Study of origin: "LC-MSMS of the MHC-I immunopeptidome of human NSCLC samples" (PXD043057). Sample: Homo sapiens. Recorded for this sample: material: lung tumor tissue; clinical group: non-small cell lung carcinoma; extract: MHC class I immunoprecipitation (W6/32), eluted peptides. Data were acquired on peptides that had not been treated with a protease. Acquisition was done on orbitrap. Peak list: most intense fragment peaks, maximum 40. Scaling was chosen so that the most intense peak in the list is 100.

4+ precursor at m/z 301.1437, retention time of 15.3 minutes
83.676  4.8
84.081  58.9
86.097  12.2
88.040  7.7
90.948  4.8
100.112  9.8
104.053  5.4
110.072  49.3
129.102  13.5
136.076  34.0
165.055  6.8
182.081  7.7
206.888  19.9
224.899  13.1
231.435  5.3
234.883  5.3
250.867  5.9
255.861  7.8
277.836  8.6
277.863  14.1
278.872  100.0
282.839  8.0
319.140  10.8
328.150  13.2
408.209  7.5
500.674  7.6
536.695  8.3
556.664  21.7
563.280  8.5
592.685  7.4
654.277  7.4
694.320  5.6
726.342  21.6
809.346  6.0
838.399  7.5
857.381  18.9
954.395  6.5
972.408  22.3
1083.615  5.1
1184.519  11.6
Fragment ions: 182.081 y1 +Y, 319.140 y2 +H, 726.342 y5 +NRH, 857.381 y6 +M, 972.408 y7 +D, 954.395 y7-H2O, 328.150 b3-NH3, 408.209 internal NRH, 84.081 K-NH3 immonium, 88.040 D immonium, 104.053 M immonium, 110.072 H immonium, 136.076 Y immonium
Rank 1: KTDMNRHHY
Match probability: 0.99
Formula: C50H76N18O15S | Precursor error: -0.1 ppm | Source protein: Calsyntenin-1 (CLSTN1, O94985) | Residues whose order the peaks leave open: K1-T2, N5-H7